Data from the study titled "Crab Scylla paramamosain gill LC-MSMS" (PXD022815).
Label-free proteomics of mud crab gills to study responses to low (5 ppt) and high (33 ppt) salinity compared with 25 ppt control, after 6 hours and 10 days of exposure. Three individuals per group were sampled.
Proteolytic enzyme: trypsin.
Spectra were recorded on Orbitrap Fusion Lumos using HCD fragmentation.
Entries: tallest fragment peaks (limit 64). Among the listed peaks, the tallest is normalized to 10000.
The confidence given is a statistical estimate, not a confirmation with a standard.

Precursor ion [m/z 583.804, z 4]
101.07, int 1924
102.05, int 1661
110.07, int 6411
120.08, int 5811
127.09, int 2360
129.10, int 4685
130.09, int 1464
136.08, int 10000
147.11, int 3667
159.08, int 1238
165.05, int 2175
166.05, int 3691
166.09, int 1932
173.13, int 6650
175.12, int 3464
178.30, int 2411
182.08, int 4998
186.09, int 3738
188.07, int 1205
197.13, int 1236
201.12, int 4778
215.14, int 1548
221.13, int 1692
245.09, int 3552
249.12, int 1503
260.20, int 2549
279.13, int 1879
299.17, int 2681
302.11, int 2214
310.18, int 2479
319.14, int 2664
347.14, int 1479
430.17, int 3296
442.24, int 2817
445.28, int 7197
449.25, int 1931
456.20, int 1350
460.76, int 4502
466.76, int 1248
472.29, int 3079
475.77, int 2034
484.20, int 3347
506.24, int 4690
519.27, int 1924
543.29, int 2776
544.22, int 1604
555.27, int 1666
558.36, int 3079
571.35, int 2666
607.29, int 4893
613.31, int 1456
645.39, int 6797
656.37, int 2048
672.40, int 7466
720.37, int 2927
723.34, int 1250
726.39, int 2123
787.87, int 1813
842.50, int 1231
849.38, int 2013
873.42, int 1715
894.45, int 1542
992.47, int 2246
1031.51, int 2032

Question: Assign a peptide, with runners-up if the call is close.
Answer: M(+15.99)AQHVPTLHPTSEELSIGQIK
Est. probability: 0.99

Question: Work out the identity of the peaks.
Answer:
- 101.07: Q immonium
- 102.05: E immonium
- 110.07: H immonium
- 129.10: y1-H2O
- 130.09: y1-NH3
- 147.11: y1
- 260.20: y2
- 299.17: int. IGQ
- 319.14: a3
- 347.14: b3
- 445.28: y4
- 449.25: int. PTLH
- 456.20: a4
- 484.20: b4
- 519.27: b5-CH4SO
- 544.22: int. PTSEE
- 558.36: y5
- 645.39: y6
- 723.34: b13++
- 787.87: b14++
- 894.45: b8
- 1031.51: b9

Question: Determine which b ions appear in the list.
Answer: b3, b4, b8, b9, b13 and b14.

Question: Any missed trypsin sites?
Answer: Zero missed sites.